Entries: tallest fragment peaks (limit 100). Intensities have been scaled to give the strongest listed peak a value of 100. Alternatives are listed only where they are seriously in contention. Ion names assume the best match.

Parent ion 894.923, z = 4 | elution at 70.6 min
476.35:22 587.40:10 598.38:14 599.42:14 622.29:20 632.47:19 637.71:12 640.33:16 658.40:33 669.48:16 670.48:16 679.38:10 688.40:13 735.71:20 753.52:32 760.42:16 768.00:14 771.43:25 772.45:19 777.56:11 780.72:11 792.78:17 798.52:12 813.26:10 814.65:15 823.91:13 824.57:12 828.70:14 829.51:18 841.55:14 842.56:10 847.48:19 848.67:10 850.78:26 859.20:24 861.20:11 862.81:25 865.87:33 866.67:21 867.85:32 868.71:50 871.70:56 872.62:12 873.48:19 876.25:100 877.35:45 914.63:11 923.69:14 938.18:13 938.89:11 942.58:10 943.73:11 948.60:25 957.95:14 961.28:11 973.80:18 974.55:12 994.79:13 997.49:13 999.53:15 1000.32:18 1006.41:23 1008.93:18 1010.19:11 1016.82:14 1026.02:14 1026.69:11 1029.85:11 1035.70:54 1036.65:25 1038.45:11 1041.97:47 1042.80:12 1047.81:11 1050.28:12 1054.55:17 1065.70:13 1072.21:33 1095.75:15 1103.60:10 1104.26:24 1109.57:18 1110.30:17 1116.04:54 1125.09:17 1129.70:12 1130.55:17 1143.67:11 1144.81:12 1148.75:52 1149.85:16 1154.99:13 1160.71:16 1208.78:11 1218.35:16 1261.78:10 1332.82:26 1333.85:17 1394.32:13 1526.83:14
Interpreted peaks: {"658.40": "y6", "753.52": "y7-H2O", "771.43": "y7", "1130.55": "y10", "640.33": "y6-H2O", "999.53": "b9-NH3 or b18-H2O²⁺", "957.95": "b17²⁺", "688.40": "b6", "1129.70": "b20²⁺", "1038.45": "y19²⁺", "587.40": "y5"}
Best candidate: MSDLLQDVNQQLDQTANTLESTDQ[Deamidated]DIANQIRG selected as M+1 (confidence 45%); or MSDLLQDVNQQ[Deamidated]LDQTANTLESTDQ[Deamidated]DIANQIRG (confidence 10%); or MSDLLQDVNQ[Deamidated]QLDQTANTLESTDQDIANQIRG selected as M+1 (confidence 5%); or MSDLLQDVNQ[Deamidated]QLDQTANTLESTDQ[Deamidated]DIANQIRG (confidence 5%)

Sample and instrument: Organism: Bacillus subtilis subsp. subtilis str. 168. The sample: strain: 168 trp+; material: cells (intracellular proteins); extract: Lys-C digest; method: LTQ Orbitrap Elite, CID. Fragmentation mode: CID. Fragment masses are of low resolution, good to about 0.5 m/z.